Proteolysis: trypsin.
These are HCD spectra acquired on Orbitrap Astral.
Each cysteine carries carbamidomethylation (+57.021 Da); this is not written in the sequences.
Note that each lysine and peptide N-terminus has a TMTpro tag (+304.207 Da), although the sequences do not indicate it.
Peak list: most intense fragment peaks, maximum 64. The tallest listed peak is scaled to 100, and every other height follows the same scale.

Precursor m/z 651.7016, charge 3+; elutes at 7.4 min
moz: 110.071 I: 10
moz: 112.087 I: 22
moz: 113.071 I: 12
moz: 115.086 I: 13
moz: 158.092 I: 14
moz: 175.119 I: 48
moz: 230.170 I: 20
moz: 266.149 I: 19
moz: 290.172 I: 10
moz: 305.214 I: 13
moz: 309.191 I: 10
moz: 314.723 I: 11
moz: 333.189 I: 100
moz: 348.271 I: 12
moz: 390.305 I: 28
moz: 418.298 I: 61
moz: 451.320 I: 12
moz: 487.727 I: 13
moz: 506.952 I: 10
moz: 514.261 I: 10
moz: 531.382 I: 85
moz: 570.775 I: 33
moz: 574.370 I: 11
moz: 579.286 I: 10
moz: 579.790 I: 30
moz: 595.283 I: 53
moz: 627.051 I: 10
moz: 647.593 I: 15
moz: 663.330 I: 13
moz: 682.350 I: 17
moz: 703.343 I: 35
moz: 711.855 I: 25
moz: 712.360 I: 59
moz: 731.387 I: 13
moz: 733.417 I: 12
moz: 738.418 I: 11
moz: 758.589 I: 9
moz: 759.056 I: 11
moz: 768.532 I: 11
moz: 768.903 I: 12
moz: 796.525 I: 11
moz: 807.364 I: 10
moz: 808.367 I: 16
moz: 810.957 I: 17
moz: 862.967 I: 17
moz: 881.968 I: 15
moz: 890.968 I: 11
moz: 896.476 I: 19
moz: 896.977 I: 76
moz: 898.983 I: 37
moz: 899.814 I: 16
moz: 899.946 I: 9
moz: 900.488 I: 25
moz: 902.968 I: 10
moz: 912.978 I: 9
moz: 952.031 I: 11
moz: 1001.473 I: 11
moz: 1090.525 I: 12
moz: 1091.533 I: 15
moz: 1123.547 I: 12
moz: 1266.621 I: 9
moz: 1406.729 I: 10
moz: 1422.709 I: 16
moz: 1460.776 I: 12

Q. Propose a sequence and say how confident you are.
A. IIPPAPPRPDFDASR
Assignment confidence: near certain, 99%

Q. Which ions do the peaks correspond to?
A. y3 (333.189) | b2 (531.382) | b1 (418.298) | y5 (595.283) | y1 (175.119) | y13-NH3++ (703.343) | y10-NH3++ (570.775) | a1 (390.305) | y13++ (711.855) | imm(R-NH3) (112.087) | int. PPA (266.149) | b12++ (810.957) | y13 (1422.709) | y1-NH3 (158.092) | y12++ (663.330) | cleaved tag (305.214) | a5 (768.532) | b5 (796.525) | y10++ (579.286) | y7 (807.364)

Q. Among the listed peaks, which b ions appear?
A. b1, b2, b5 and b12.

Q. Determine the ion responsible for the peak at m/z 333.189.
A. mz=333.189; ion=y3; description=the last 3 residues (ASR), charge 1+

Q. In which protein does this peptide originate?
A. Sorting nexin-6 (SNX6, Q9UNH7), residues 90 to 104.

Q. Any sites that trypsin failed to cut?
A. No missed sites.